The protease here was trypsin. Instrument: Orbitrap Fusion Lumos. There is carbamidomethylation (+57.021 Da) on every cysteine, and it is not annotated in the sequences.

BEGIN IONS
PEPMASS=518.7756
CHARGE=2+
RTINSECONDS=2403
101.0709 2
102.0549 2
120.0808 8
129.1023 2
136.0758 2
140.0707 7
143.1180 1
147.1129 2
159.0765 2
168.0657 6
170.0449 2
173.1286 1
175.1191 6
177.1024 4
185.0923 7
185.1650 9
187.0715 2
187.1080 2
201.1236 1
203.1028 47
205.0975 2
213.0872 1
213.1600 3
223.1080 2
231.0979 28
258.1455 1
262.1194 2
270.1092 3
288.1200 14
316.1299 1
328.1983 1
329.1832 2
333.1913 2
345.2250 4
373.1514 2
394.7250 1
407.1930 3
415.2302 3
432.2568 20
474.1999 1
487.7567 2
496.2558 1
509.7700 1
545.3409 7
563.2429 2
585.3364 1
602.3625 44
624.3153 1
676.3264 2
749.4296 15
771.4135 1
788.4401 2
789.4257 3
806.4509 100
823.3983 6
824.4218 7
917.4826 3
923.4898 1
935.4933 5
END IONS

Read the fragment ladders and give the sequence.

For precursor m/z 518.7756 and charge 2+: neutral mass 1035.537 Da.

y ladder, starting at 19.018 for water plus a proton, read from the C-terminus:
y1 175.1191: +156.1013 = R
y3 345.2250: +170.1059 = tentatively A + V, or G + L/I, order unknown
y4 432.2568: +87.0318 = S
y5 545.3409: +113.0841 = L/I
y6 602.3625: +57.0216 = G
y7 749.4296: +147.0671 = F
y8 806.4509: +57.0213 = G
y9 935.4933: +129.0424 = E
Delta (MH+ - last y): 101.05 = T

b series, read from the N-terminus, beginning at a proton (1.007):
b2 231.0979: +230.0906 = tentatively E + T, or M + V, order unknown
b3 288.1200: +57.0221 = G

That gives TEGFGLS<170.1059>R; these steps do not settle the rest. Read L as L or I.

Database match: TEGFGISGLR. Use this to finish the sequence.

GL weighs 170.106, for the gap of 170.1059.
Its calculated mass is 1035.535 Da, and the precursor gives 1035.537.

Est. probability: 99%
Explained peaks:
175.1191,y1
345.2250,y3
432.2568,y4
545.3409,y5
602.3625,y6
749.4296,y7
806.4509,y8
935.4933,y9
231.0979,b2
288.1200,b3
328.1983,y3-17
415.2302,y4-17
585.3364,y6-17
788.4401,y8-18
789.4257,y8-17
394.7250,y8-18^2+
917.4826,y9-18
213.0872,b2-18
270.1092,b3-18
474.1999,b5-18
203.1028,a2
509.7700,precursor-18^2+
159.0765,EG-28 internal
173.1286,IS-28 internal
177.1024,GF-28 internal
187.0715,EG internal
201.1236,IS internal
205.0975,GF internal
258.1455,GIS internal
262.1194,GFG internal
102.0549,imm(E)
120.0808,imm(F)